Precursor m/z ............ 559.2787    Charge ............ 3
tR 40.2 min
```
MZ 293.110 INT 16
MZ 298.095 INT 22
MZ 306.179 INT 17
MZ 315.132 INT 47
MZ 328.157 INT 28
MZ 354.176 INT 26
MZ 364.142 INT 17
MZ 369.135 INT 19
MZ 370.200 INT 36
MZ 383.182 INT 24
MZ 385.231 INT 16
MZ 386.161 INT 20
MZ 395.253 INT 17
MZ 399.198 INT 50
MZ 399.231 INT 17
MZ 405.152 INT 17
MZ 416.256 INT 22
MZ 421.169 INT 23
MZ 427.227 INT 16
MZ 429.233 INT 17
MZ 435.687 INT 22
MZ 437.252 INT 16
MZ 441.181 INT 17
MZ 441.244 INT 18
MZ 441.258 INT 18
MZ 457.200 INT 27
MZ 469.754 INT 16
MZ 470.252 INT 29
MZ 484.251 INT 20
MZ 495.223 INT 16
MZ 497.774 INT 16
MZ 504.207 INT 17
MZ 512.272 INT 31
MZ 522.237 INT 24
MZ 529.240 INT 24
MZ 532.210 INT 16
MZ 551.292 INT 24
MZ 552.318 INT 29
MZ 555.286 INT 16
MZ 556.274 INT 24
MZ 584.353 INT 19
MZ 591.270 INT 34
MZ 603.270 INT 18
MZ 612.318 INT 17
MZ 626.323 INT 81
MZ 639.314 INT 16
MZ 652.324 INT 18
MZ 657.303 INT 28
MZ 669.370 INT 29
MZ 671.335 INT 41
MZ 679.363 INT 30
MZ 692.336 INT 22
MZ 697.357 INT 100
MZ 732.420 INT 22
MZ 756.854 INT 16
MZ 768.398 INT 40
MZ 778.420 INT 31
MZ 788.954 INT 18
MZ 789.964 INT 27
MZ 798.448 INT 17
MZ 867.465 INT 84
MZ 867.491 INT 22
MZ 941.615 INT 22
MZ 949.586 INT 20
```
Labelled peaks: 328.157 b(5), 399.198 b(6) +A, 626.323 b(9) +LGG, 697.357 b(10) +A, 867.465 b(12) +VA, 551.292 b(8)-H2O, 778.420 b(11)-H2O, 421.169 int. QEY
Rank 1: AGAAGALGGAVAAGQEYIE [0.80]
Neutral mass: 1674.814 Da

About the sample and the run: In terms of species, the sample is from Caulobacter vibrioides NA1000. Conditions of this sample: strain: NA1000; medium: PYE. The peptides come from proteins digested with trypsin. The instrument in this experiment was timsTOF Pro.